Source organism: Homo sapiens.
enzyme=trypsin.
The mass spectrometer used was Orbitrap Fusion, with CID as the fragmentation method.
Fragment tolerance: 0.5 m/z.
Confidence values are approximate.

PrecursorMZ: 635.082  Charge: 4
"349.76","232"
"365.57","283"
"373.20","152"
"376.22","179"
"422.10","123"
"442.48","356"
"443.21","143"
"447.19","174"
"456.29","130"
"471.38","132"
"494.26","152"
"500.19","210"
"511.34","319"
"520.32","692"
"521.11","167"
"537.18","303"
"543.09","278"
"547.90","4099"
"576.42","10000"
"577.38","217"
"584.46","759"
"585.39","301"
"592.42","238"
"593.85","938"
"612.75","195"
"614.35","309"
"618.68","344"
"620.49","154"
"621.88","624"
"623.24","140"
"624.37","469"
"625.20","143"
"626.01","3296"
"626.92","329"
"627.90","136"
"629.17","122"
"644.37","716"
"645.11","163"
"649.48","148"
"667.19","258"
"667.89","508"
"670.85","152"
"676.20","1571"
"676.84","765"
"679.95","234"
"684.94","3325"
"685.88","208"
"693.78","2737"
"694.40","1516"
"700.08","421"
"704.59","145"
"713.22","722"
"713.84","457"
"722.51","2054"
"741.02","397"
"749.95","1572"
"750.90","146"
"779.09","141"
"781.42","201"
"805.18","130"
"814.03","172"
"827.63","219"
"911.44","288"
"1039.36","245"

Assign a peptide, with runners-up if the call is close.
GQHVTGSPFQFTVGPLGEGGAHK[TMT6plex]
Confidence in the match: very high

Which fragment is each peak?
y3 = 584.46 | y9^2+ = 547.90 | y10^2+ = 576.42 | y11^2+ = 626.01 | y12^2+ = 676.20 | y13^2+ = 749.95 | b9 = 911.44 | b10 = 1039.36 | b11^2+ = 593.85 | b12^2+ = 644.37 | b13^2+ = 693.78 | b14^2+ = 722.51 | b13-H2O^2+ = 684.94 | y3 isotope = 585.39

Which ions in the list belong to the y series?
y3, y9, y10, y11, y12 and y13.